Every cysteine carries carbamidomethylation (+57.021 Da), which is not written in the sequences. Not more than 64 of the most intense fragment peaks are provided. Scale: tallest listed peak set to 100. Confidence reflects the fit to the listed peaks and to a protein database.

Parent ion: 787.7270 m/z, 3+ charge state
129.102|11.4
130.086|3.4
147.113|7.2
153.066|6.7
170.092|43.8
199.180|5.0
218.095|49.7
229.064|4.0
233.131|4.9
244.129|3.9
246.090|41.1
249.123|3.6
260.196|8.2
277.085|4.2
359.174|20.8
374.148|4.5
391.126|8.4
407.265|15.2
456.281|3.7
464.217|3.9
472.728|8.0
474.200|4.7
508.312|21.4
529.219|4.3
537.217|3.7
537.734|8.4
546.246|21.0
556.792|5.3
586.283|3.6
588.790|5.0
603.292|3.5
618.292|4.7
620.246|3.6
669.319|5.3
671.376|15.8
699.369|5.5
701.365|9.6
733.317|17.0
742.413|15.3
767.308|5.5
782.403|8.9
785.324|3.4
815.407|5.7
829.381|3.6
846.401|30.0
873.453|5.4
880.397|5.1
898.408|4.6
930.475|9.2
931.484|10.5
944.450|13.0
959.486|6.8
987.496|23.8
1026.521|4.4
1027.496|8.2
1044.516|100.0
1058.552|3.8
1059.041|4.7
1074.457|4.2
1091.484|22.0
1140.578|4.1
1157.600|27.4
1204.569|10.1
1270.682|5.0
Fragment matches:
mz,ion
147.113,y1 +K
260.196,y2 +L
407.265,y3 +F
508.312,y4 +T
671.376,y5 +Y
742.413,y6 +A
873.453,y7 +M
930.475,y8 +G
987.496,y9 +G
1044.516,y10 +G
1157.600,y11 +I
1270.682,y12 +I
1058.552,y19^2
246.090,b2 +NM
359.174,b3 +L
474.200,b4 +D
701.365,b6 +KV
815.407,b7 +N
944.450,b8 +E
472.728,b8^2
1091.484,b9 +M[Oxidation]
546.246,b9^2
1204.569,b10 +I
129.102,y1-H2O
130.086,y1-NH3
1027.496,y10-NH3
1140.578,y11-NH3
229.064,b2-NH3
464.217,b8-NH3^2
1074.457,b9-NH3
537.734,b9-NH3^2
218.095,a2
244.129,int. DK
249.123,int. TF
277.085,int. EM[Oxidation]
391.126,int. NEM[Oxidation]
456.281,int. LDKV
931.484,y8 13C
Rank 1: NMLDKVNEM[Oxidation]IIGGGMAYTFLK
Conf.: secure
PTMs: oxidation on M9
Elemental formula: C104H169N25O31S3
Monoisotopic mass: 2360.1578 Da
Bonds covered: 18 of 20
Order taken from the database: N1-M2, K5-V6

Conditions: The sample was sourced from Homo sapiens. The protein sample was treated with trypsin for digestion. Peptide fragmentation: HCD.